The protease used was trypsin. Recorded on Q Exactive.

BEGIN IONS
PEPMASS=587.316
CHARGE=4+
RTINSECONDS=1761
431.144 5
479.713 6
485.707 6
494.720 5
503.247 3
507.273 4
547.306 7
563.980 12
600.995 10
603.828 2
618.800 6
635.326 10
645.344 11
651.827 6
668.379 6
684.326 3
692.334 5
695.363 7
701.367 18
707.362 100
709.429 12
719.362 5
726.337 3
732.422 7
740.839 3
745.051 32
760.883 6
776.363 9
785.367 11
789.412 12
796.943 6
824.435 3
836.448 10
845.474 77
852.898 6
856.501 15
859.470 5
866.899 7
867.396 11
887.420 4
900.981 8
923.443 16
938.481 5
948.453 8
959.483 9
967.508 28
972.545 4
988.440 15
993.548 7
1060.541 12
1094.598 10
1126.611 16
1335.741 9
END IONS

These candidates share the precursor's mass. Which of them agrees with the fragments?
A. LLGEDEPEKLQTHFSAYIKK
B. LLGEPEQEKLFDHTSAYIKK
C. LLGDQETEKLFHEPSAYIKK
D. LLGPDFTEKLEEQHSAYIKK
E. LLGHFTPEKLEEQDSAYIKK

Chosen: A (LLGEDEPEKLQTHFSAYIKK). b and y ions matched: 15 for A, 6 for B, 4 for C, 4 for D and 5 for E.

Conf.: 99%
Assignments: [(709.429, "y6"), (856.501, "y7"), (993.548, "y8"), (1094.598, "y9"), (1335.741, "y11"), (668.379, "y11++"), (732.422, "y12++"), (796.943, "y13++"), (845.474, "y14++"), (563.980, "y14+++"), (967.508, "y16++"), (645.344, "y16+++"), (1060.541, "y18++"), (707.362, "y18+++"), (745.051, "y19+++"), (836.448, "y14-H2O++"), (900.981, "y15-H2O++"), (431.144, "internal GEDE")]